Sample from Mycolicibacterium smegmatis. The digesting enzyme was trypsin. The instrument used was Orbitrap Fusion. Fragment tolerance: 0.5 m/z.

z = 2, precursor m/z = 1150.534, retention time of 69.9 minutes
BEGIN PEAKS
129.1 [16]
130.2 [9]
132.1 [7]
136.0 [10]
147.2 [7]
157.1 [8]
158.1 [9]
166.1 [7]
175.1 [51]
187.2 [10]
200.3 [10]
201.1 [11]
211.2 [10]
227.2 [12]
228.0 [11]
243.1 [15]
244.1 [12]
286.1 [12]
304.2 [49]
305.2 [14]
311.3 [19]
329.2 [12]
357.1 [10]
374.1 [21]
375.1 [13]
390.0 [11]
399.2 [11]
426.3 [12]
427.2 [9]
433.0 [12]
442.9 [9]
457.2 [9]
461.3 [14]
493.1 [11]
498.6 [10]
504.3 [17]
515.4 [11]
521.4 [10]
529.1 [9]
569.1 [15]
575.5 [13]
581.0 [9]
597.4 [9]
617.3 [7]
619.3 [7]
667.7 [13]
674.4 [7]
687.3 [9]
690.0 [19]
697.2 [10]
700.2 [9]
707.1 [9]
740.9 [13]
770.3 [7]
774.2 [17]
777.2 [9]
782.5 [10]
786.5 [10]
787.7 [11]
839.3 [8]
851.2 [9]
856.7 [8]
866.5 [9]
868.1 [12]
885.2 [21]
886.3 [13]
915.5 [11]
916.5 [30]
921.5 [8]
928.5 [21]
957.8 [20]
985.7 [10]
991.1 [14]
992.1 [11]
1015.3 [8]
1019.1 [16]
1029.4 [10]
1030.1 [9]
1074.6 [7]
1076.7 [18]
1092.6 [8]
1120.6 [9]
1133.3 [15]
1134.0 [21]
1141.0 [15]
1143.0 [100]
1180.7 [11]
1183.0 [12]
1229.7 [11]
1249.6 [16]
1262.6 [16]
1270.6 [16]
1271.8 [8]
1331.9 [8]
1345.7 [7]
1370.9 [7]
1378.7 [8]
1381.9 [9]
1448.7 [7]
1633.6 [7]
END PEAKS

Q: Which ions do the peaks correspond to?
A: 136.0 = imm(Y) | 157.1 = y1-H2O | 158.1 = y1-NH3 | 175.1 = y1 | 243.1 = b2 | 286.1 = y2-H2O | 304.2 = y2 | 357.1 = b3-NH3 | 374.1 = b3 | 461.3 = b4 | 504.3 = y4

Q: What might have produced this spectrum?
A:
* NQMSAYVELQEREFAAEER (prob. 99%)

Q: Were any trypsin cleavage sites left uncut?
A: 1, on the C-terminal side of R12.

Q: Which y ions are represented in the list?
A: y1, y2 and y4.

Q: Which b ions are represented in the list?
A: b2, b3 and b4.

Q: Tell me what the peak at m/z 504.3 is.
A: m/z 504.3 is y4: the last 4 residues (AEER), charge 1+.